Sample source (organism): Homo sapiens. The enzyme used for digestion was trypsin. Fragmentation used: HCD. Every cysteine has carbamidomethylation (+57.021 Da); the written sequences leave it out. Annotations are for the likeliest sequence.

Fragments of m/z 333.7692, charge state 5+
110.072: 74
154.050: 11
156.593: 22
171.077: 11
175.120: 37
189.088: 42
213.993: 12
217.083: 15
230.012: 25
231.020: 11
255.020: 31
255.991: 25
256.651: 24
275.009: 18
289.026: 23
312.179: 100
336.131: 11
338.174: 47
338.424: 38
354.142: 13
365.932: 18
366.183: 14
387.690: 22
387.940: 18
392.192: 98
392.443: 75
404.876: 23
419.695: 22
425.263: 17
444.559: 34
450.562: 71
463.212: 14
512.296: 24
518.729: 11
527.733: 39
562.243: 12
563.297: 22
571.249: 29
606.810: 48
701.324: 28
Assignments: {"y1": 175.120, "y2": 312.179, "y2++": 156.593, "y3": 425.263, "y4": 512.296, "y4++": 256.651, "y10++": 563.297, "y11++": 606.810, "y11+++": 404.876, "y12+++": 450.562, "b9++": 463.212, "internal-SEH-H2O": 336.131, "internal-SEH": 354.142, "immonium H": 110.072}
Match: VSEHSGGRDLDSLHR (99%)
Molecular formula: C67H109N25O25; Mass error: +4.2 ppm; Cleavages seen: 8 of 14; Source protein: Thioredoxin domain-containing protein 5 (TXNDC5, Q8NBS9); Position in protein: 408-422; Organism: Homo sapiens; Precursor neutral mass: 1663.810 Da